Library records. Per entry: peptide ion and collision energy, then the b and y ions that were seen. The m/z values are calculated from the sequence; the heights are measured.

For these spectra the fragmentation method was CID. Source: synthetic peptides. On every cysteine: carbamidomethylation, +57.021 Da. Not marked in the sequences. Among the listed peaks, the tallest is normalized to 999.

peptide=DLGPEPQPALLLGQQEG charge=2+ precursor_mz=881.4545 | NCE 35
m/z 286.140 | abundance 23 | id b3
m/z 333.140 | abundance 176 | id y3
m/z 383.193 | abundance 16 | id b4
m/z 461.199 | abundance 68 | id y4
m/z 512.235 | abundance 393 | id b5
m/z 518.221 | abundance 533 | id y5
m/z 609.288 | abundance 24 | id b6
m/z 631.305 | abundance 687 | id y6
m/z 737.346 | abundance 899 | id b7
m/z 744.389 | abundance 999 | id y7
m/z 834.399 | abundance 47 | id b8
m/z 857.473 | abundance 395 | id y8

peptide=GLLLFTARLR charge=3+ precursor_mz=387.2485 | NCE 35
m/z 171.113 | abundance 142 | id b2
m/z 175.119 | abundance 10 | id y1
m/z 222.656 | abundance 4 | id y3++
m/z 258.174 | abundance 8 | id y4++
m/z 284.197 | abundance 114 | id b3
m/z 288.203 | abundance 6 | id y2
m/z 308.698 | abundance 106 | id y5++
m/z 382.232 | abundance 166 | id y6++
m/z 397.281 | abundance 22 | id b4
m/z 436.771 | abundance 4 | id b8++
m/z 438.774 | abundance 340 | id y7++
m/z 444.304 | abundance 4 | id y3
m/z 493.313 | abundance 6 | id b9++
m/z 495.316 | abundance 999 | id y8++
m/z 515.341 | abundance 3 | id y4
m/z 544.349 | abundance 4 | id b5
m/z 616.389 | abundance 1 | id y5
m/z 645.397 | abundance 3 | id b6
m/z 716.434 | abundance 1 | id b7

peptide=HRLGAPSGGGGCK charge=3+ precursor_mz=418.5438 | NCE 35
m/z 147.113 | abundance 60 | id y1
m/z 154.075 | abundance 3 | id y2++
m/z 204.129 | abundance 30 | id b3++
m/z 211.097 | abundance 54 | id y4++
m/z 239.608 | abundance 46 | id y5++
m/z 268.118 | abundance 130 | id y6++
m/z 268.159 | abundance 130 | id b5++
m/z 294.167 | abundance 58 | id b2
m/z 307.143 | abundance 82 | id y2
m/z 316.685 | abundance 286 | id b6++
m/z 360.161 | abundance 999 | id y8++
m/z 360.201 | abundance 999 | id b7++
m/z 364.165 | abundance 97 | id y3
m/z 388.712 | abundance 266 | id b8++
m/z 407.251 | abundance 612 | id b3
m/z 421.186 | abundance 7 | id y4
m/z 424.190 | abundance 6 | id y10++
m/z 445.733 | abundance 32 | id b10++
m/z 464.273 | abundance 60 | id b4
m/z 474.244 | abundance 94 | id b11++
m/z 478.208 | abundance 130 | id y5
m/z 480.732 | abundance 117 | id y11++
m/z 535.229 | abundance 956 | id y6
m/z 535.310 | abundance 956 | id b5
m/z 554.259 | abundance 149 | id b12++
m/z 558.783 | abundance 50 | id y12++
m/z 622.261 | abundance 215 | id y7
m/z 632.363 | abundance 45 | id b6
m/z 719.314 | abundance 60 | id y8
m/z 719.395 | abundance 60 | id b7
m/z 776.416 | abundance 9 | id b8
m/z 790.351 | abundance 5 | id y9
m/z 890.459 | abundance 3 | id b10

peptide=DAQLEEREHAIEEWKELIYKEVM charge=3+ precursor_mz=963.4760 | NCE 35
m/z 315.130 | abundance 24 | id b3
m/z 335.167 | abundance 1 | id y5++
m/z 378.169 | abundance 7 | id y3
m/z 428.214 | abundance 17 | id b4
m/z 448.252 | abundance 2 | id y7++
m/z 486.225 | abundance 8 | id b8++
m/z 506.264 | abundance 75 | id y4
m/z 557.257 | abundance 28 | id b5
m/z 576.820 | abundance 63 | id y9++
m/z 590.273 | abundance 233 | id b10++
m/z 646.815 | abundance 120 | id b11++
m/z 669.328 | abundance 157 | id y5
m/z 686.299 | abundance 27 | id b6
m/z 711.336 | abundance 258 | id b12++
m/z 734.381 | abundance 21 | id y11++
m/z 775.858 | abundance 291 | id b13++
m/z 782.412 | abundance 76 | id y6
m/z 798.903 | abundance 25 | id y12++
m/z 842.400 | abundance 123 | id b7
m/z 855.445 | abundance 119 | id y13++
m/z 890.963 | abundance 17 | id y14++
m/z 895.496 | abundance 68 | id y7
m/z 932.945 | abundance 253 | id b15++
m/z 971.443 | abundance 96 | id b8
m/z 997.466 | abundance 54 | id b16++
m/z 1024.538 | abundance 105 | id y8
m/z 1054.008 | abundance 479 | id b17++
m/z 1102.064 | abundance 98 | id y17++
m/z 1108.502 | abundance 125 | id b9
m/z 1110.550 | abundance 999 | id b18++
m/z 1152.633 | abundance 87 | id y9
m/z 1166.586 | abundance 84 | id y18++
m/z 1179.539 | abundance 94 | id b10
m/z 1192.082 | abundance 750 | id b19++
m/z 1231.107 | abundance 43 | id y19++
m/z 1256.129 | abundance 411 | id b20++
m/z 1287.649 | abundance 38 | id y20++
m/z 1292.623 | abundance 122 | id b11
m/z 1320.651 | abundance 153 | id b21++
m/z 1338.713 | abundance 56 | id y10
m/z 1351.678 | abundance 5 | id y21++
m/z 1370.185 | abundance 88 | id b22++
m/z 1421.666 | abundance 69 | id b12
m/z 1467.755 | abundance 22 | id y11
m/z 1550.708 | abundance 68 | id b13
m/z 1596.798 | abundance 25 | id y12
m/z 1709.882 | abundance 8 | id y13
m/z 1736.787 | abundance 25 | id b14
m/z 1780.919 | abundance 3 | id y14
m/z 1864.882 | abundance 1 | id b15
m/z 1917.978 | abundance 1 | id y15
m/z 1993.925 | abundance 1 | id b16

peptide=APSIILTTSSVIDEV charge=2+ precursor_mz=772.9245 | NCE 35
m/z 247.129 | abundance 26 | id y2
m/z 256.129 | abundance 20 | id b3
m/z 362.156 | abundance 840 | id y3
m/z 369.213 | abundance 76 | id b4
m/z 475.240 | abundance 526 | id y4
m/z 482.297 | abundance 356 | id b5
m/z 574.308 | abundance 120 | id y5
m/z 595.381 | abundance 711 | id b6
m/z 661.340 | abundance 169 | id y6
m/z 696.429 | abundance 927 | id b7
m/z 748.372 | abundance 351 | id y7
m/z 797.477 | abundance 231 | id b8
m/z 849.420 | abundance 714 | id y8
m/z 884.509 | abundance 119 | id b9
m/z 950.468 | abundance 580 | id y9
m/z 971.541 | abundance 90 | id b10
m/z 1063.552 | abundance 481 | id y10
m/z 1070.609 | abundance 504 | id b11
m/z 1176.636 | abundance 104 | id y11
m/z 1183.693 | abundance 999 | id b12
m/z 1298.720 | abundance 406 | id b13
m/z 1427.763 | abundance 49 | id b14

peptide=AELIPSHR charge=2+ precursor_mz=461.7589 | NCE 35
m/z 175.119 | abundance 7 | id y1
m/z 201.087 | abundance 91 | id b2
m/z 248.635 | abundance 31 | id y4++
m/z 305.177 | abundance 13 | id y5++
m/z 312.178 | abundance 6 | id y2
m/z 314.171 | abundance 393 | id b3
m/z 361.719 | abundance 130 | id y6++
m/z 399.210 | abundance 190 | id y3
m/z 426.240 | abundance 20 | id y7++
m/z 427.255 | abundance 250 | id b4
m/z 496.263 | abundance 999 | id y4
m/z 524.308 | abundance 5 | id b5
m/z 609.347 | abundance 122 | id y5
m/z 611.340 | abundance 1 | id b6
m/z 722.431 | abundance 100 | id y6
m/z 748.399 | abundance 5 | id b7
m/z 851.473 | abundance 1 | id y7

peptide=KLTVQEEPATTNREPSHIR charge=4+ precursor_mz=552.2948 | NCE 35
m/z 175.119 | abundance 7 | id y1
m/z 203.787 | abundance 1 | id y5+++
m/z 213.135 | abundance 6 | id y3++
m/z 242.186 | abundance 26 | id b2
m/z 285.684 | abundance 14 | id b5++
m/z 288.203 | abundance 6 | id y2
m/z 305.177 | abundance 22 | id y5++
m/z 336.849 | abundance 4 | id y8+++
m/z 343.234 | abundance 26 | id b3
m/z 350.205 | abundance 31 | id b6++
m/z 370.532 | abundance 16 | id y9+++
m/z 404.214 | abundance 38 | id y10+++
m/z 414.727 | abundance 64 | id b7++
m/z 425.262 | abundance 17 | id y3
m/z 427.893 | abundance 3 | id y11+++
m/z 442.302 | abundance 80 | id b4
m/z 447.749 | abundance 17 | id y7++
m/z 460.244 | abundance 999 | id y12+++
m/z 463.253 | abundance 25 | id b8++
m/z 490.263 | abundance 9 | id b13+++
m/z 498.772 | abundance 29 | id b9++
m/z 503.259 | abundance 21 | id y13+++
m/z 504.770 | abundance 35 | id y8++
m/z 512.294 | abundance 9 | id y4
m/z 533.278 | abundance 14 | id b14+++
m/z 546.273 | abundance 29 | id y14+++
m/z 555.294 | abundance 2 | id y9++
m/z 570.361 | abundance 74 | id b5
m/z 588.959 | abundance 24 | id y15+++
m/z 594.639 | abundance 6 | id b16+++
m/z 605.818 | abundance 128 | id y10++
m/z 609.347 | abundance 18 | id y5
m/z 621.982 | abundance 5 | id y16+++
m/z 640.325 | abundance 3 | id b17+++
m/z 641.337 | abundance 119 | id y11++
m/z 655.664 | abundance 12 | id y17+++
m/z 656.841 | abundance 16 | id b12++
m/z 678.020 | abundance 1 | id b18+++
m/z 689.863 | abundance 724 | id y12++
m/z 693.359 | abundance 47 | id y18+++
m/z 699.404 | abundance 132 | id b6
m/z 738.389 | abundance 5 | id y6
m/z 754.384 | abundance 63 | id y13++
m/z 799.413 | abundance 16 | id b14++
m/z 818.906 | abundance 75 | id y14++
m/z 828.446 | abundance 258 | id b7
m/z 882.935 | abundance 10 | id y15++
m/z 891.455 | abundance 3 | id b16++
m/z 894.490 | abundance 2 | id y7
m/z 925.499 | abundance 1 | id b8
m/z 982.993 | abundance 1 | id y17++
m/z 996.536 | abundance 10 | id b9
m/z 1097.584 | abundance 1 | id b10

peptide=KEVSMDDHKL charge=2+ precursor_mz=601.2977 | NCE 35
m/z 258.145 | abundance 29 | id b2
m/z 260.197 | abundance 83 | id y2
m/z 288.147 | abundance 3 | id b5++
m/z 314.158 | abundance 3 | id y5++
m/z 345.660 | abundance 1 | id b6++
m/z 357.213 | abundance 62 | id b3
m/z 397.256 | abundance 347 | id y3
m/z 444.245 | abundance 3 | id b4
m/z 471.703 | abundance 42 | id b8++
m/z 472.729 | abundance 29 | id y8++
m/z 512.283 | abundance 115 | id y4
m/z 535.750 | abundance 999 | id b9++
m/z 537.250 | abundance 113 | id y9++
m/z 575.286 | abundance 35 | id b5
m/z 627.310 | abundance 26 | id y5
m/z 690.313 | abundance 150 | id b6
m/z 758.350 | abundance 13 | id y6
m/z 805.340 | abundance 466 | id b7
m/z 845.382 | abundance 117 | id y7
m/z 942.399 | abundance 170 | id b8
m/z 944.451 | abundance 126 | id y8
m/z 1073.493 | abundance 130 | id y9